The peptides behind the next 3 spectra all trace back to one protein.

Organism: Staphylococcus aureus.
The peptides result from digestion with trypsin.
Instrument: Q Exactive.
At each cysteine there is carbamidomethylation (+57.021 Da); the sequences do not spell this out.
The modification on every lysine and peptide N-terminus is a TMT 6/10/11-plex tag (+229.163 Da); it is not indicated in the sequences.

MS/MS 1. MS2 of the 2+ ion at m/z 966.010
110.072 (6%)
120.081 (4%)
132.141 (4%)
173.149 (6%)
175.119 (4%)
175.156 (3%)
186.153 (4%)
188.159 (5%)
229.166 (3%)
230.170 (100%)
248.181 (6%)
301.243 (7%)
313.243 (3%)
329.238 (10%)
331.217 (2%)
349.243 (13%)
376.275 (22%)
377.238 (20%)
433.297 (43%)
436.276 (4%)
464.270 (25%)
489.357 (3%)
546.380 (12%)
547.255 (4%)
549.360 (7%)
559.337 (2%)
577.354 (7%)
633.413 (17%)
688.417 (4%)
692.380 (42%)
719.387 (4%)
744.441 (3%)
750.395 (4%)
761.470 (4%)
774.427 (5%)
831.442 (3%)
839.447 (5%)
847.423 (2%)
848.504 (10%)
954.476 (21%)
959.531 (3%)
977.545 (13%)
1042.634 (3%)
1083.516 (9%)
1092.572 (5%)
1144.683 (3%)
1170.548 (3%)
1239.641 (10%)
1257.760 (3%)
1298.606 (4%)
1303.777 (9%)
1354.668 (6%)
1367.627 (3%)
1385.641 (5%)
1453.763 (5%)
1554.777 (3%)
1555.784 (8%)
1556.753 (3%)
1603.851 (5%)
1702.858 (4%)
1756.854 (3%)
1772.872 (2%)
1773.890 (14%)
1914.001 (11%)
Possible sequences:
* FSIDFDESQSIGK - very high, 99%
Fragment annotation: immonium F = 120.08 | cleaved tag = 230.17 | a1 = 349.24 | y1 = 376.28 | b1 = 377.24 | y2 = 433.30 | a2 = 436.28 | b2 = 464.27 | y3 = 546.38 | a3 = 549.36 | b3 = 577.35 | y4 = 633.41 | b4 = 692.38 | y5-NH3 = 744.44 | y5 = 761.47 | b5 = 839.45 | y6 = 848.50 | b6 = 954.48 | y7-H2O = 959.53 | y7 = 977.55 | b7 = 1083.52 | y8 = 1092.57 | b8 = 1170.55 | y9 = 1239.64 | b9 = 1298.61 | y10 = 1354.67 | b10-H2O = 1367.63 | b10 = 1385.64 | y12 = 1554.78

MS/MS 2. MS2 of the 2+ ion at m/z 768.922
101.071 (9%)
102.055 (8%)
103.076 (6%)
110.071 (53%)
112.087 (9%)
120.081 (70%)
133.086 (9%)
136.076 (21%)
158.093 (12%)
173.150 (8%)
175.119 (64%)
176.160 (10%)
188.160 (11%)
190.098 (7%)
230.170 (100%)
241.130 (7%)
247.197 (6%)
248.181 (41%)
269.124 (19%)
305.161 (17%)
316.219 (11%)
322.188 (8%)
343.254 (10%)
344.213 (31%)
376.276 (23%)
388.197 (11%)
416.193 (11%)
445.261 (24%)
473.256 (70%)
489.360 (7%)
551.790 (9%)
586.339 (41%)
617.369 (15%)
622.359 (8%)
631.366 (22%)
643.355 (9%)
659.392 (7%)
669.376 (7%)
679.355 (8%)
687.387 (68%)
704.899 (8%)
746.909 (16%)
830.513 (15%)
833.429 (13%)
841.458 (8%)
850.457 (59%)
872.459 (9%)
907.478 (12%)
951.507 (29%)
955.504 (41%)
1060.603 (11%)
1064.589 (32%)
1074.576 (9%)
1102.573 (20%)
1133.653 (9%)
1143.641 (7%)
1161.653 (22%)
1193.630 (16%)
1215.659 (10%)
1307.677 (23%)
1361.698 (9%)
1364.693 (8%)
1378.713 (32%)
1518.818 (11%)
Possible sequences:
* NEITPGNFIFR - very high, 99%
Fragment annotation: immonium E = 102.06 | immonium R-NH3 = 112.09 | immonium F = 120.08 | y1-NH3 = 158.09 | y1 = 175.12 | cleaved tag = 230.17 | int. PGN = 269.12 | y2-NH3 = 305.16 | a1 = 316.22 | y2 = 322.19 | b1 = 344.21 | int. PGNF = 416.19 | a2 = 445.26 | b2 = 473.26 | b3 = 586.34 | a4 = 659.39 | b4-H2O = 669.38 | y5-NH3 = 679.36 | b4 = 687.39 | y7-NH3 = 833.43 | b6 = 841.46 | y7 = 850.46 | y8 = 951.51 | b7 = 955.50 | y9 = 1064.59 | a8 = 1074.58 | b8 = 1102.57 | y10 = 1193.63 | b9 = 1215.66

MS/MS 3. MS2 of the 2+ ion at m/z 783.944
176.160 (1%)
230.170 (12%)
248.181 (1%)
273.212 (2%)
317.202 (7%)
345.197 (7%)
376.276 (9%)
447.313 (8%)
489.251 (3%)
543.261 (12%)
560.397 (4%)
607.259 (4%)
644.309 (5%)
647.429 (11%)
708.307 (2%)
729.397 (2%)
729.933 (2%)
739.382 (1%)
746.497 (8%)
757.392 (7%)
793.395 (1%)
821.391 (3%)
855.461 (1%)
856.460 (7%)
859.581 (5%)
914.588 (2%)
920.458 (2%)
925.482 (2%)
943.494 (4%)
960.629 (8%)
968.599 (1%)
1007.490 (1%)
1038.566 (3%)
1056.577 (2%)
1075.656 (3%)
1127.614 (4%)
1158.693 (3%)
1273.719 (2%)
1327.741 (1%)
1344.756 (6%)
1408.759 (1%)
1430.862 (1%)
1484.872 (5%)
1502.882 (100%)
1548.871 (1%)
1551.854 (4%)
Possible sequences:
* DM[+15.9949]DTIVSLAK - very high, 99%
Fragment annotation: cleaved tag = 230.17 | a1 = 317.20 | b1 = 345.20 | y1 = 376.28 | y2 = 447.31 | b3-CH4SO = 543.26 | y3 = 560.40 | b3 = 607.26 | b4-CH4SO = 644.31 | y4 = 647.43 | b4 = 708.31 | y5 = 746.50 | b5-CH4SO = 757.39 | a5 = 793.40 | b5 = 821.39 | b6-CH4SO = 856.46 | y6 = 859.58 | b6 = 920.46 | b7-CH4SO = 943.49 | y7 = 960.63 | b7 = 1007.49 | b8-CH4SO = 1056.58 | y8 = 1075.66 | b9-CH4SO = 1127.61 | y9-CH4SO = 1158.69

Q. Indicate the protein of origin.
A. Glycine--tRNA ligase (glyQS, P67034).

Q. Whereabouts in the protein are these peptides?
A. DMDTIVSLAK (4-13), NEITPGNFIFR (207-217), FSIDFDESQSIGK (397-409).

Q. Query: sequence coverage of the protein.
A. Covered residues: 34/463 (7%).